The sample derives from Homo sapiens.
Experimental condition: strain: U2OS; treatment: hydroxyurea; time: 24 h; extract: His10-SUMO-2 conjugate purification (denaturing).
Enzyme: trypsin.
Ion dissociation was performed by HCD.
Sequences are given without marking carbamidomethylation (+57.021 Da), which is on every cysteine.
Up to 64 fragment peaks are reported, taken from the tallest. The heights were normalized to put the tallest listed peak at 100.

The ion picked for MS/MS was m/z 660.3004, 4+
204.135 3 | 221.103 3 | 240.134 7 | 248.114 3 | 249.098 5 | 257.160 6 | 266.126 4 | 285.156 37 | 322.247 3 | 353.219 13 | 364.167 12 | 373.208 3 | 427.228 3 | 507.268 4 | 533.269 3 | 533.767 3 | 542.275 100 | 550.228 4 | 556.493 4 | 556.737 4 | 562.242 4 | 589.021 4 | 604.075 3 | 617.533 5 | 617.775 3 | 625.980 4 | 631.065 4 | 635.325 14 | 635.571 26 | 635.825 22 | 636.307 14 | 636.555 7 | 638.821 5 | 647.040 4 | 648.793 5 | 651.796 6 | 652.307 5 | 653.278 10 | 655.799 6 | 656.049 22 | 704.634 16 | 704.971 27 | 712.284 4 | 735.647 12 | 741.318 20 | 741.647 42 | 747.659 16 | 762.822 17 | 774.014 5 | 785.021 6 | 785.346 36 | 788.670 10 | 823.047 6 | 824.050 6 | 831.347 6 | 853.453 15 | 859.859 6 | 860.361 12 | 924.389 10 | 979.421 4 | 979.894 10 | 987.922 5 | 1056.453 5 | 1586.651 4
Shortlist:
1. GNLIQHQQGHTGERAYHCGECGK via the M+1 peak [85%]
Theoretical neutral mass: 2636.1721 Da
Bond coverage: 11 of 22
Residues whose order the peaks leave open: G1-L3, I4-Q5, E13-C18, G19-E20, G22-K23
Identified fragments:
204.135 3 [y2] | 221.103 3 [n/a] | 240.134 7 [n/a] | 248.114 3 [n/a] | 249.098 5 [n/a] | 257.160 6 [a3] | 266.126 4 [n/a] | 285.156 37 [b3] | 322.247 3 [n/a] | 353.219 13 [n/a] | 364.167 12 [y3] | 373.208 3 [n/a] | 427.228 3 [n/a] | 507.268 4 [internal-IQHQ] | 533.269 3 [n/a] | 533.767 3 [n/a] | 542.275 100 [n/a] | 550.228 4 [y5] | 556.493 4 [n/a] | 556.737 4 [n/a] | 562.242 4 [n/a] | 589.021 4 [n/a] | 604.075 3 [n/a] | 617.533 5 [n/a] | 617.775 3 [n/a] | 625.980 4 [n/a] | 631.065 4 [n/a] | 635.325 14 [n/a] | 635.571 26 [n/a] | 635.825 22 [n/a] | 636.307 14 [b12^2] | 636.555 7 [n/a] | 638.821 5 [n/a] | 647.040 4 [n/a] | 648.793 5 [n/a] | 651.796 6 [n/a] | 652.307 5 [n/a] | 653.278 10 [n/a] | 655.799 6 [parent-NH3^4] | 656.049 22 [parent-NH3^4 isotope] | 704.634 16 [y18^3] | 704.971 27 [y18^3 isotope] | 712.284 4 [y12^2] | 735.647 12 [n/a] | 741.318 20 [n/a] | 741.647 42 [n/a] | 747.659 16 [n/a] | 762.822 17 [y13^2] | 774.014 5 [n/a] | 785.021 6 [y20^3] | 785.346 36 [n/a] | 788.670 10 [n/a] | 823.047 6 [n/a] | 824.050 6 [n/a] | 831.347 6 [y14^2] | 853.453 15 [n/a] | 859.859 6 [y15^2] | 860.361 12 [y15^2 isotope] | 924.389 10 [n/a] | 979.421 4 [y17-NH3^2] | 979.894 10 [n/a] | 987.922 5 [y17^2] | 1056.453 5 [y18^2] | 1586.651 4 [n/a]